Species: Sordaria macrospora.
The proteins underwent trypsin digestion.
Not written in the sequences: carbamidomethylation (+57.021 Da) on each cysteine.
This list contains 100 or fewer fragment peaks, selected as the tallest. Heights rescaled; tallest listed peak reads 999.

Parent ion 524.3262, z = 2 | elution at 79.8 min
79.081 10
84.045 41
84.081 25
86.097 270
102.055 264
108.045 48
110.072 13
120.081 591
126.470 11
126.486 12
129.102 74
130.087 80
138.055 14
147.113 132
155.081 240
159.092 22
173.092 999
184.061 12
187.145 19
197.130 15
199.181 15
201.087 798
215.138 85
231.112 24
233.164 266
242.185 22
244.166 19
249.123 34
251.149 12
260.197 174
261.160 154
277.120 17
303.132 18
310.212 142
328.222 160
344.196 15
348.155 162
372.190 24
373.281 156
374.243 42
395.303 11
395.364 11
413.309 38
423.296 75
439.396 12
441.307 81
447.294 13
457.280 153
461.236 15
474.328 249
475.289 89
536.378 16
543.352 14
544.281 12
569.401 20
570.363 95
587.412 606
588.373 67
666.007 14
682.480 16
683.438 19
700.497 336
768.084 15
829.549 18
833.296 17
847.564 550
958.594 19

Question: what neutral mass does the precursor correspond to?
The calculation (m/z − 1.00728) × 2 returns 1046.638 Da.

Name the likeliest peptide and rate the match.
  AEFLLTLLK | firm

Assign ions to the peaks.
84.045: imm. E-H2O, 84.081: imm. K-NH3, 86.097: imm. L/I, 102.055: imm. E, 120.081: imm. F, 129.102: y1-H2O, 130.087: y1-NH3, 147.113: y1, 173.092: a2, 187.145: internal LT-CO, 197.130: internal LT-H2O, 201.087: b2, 215.138: internal LT, 233.164: internal FL-CO, 242.185: y2-H2O, 249.123: internal EF-CO, 260.197: y2, 261.160: internal FL, 277.120: internal EF, 310.212: internal LLT-H2O, 328.222: internal LLT, 348.155: b3, 373.281: y3, 374.243: internal FLL, 441.307: internal LLTL, 461.236: b4, 474.328: y4, 475.289: internal FLLT, 569.401: y5-H2O, 587.412: y5, 682.480: y6-H2O, 700.497: y6, 829.549: y7-H2O, 847.564: y7, 958.594: y8-H2O

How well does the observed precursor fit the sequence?
The theoretical m/z is 524.3261, which gives an error of +0.3 ppm.

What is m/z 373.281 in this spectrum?
The signal at m/z 373.281 corresponds to y3, namely the last 3 residues (LLK), charge 1+.

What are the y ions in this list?
y1, y2, y3, y4, y5, y6 and y7.

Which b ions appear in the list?
b2, b3 and b4.